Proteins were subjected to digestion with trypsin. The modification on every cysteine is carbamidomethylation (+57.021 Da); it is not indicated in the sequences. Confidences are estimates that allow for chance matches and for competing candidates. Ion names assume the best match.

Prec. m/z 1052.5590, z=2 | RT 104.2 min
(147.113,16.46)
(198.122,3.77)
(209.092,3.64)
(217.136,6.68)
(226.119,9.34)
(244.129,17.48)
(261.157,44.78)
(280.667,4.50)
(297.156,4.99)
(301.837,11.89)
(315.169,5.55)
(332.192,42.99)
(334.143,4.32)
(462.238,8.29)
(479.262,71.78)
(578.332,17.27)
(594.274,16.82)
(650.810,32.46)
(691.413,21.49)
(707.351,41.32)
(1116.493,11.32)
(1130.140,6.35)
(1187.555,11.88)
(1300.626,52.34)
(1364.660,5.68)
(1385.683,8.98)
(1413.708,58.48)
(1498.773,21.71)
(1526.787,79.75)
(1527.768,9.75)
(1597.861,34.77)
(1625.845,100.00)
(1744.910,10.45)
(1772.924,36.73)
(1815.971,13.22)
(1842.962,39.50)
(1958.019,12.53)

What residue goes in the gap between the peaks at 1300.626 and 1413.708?
For a gap of 113.082, the match is leucine or isoleucine (L/I), with residue mass 113.084.

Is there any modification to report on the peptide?
No.

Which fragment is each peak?
147.113 y1 +K | 261.157 y2 +N | 332.192 y3 +A | 479.262 y4 +F | 578.332 y5 +V | 691.413 y6 +L | 1116.493 b9 | 1187.555 b10 +A | 594.274 b10^2 | 1300.626 b11 +L | 650.810 b11^2 | 1413.708 b12 +L | 707.351 b12^2 | 1526.787 b13 +L | 1625.845 b14 +V | 1772.924 b15 +F | 1958.019 b17 +AN | 244.129 y2-17 | 315.169 y3-17 | 462.238 y4-17 | 1842.962 y16-17 | 217.136 a2 | 1597.861 a14

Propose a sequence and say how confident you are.
MLNEDELRDALLLVFANK
Conf.: 0.99

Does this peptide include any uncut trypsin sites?
Total missed: 1 (after R8).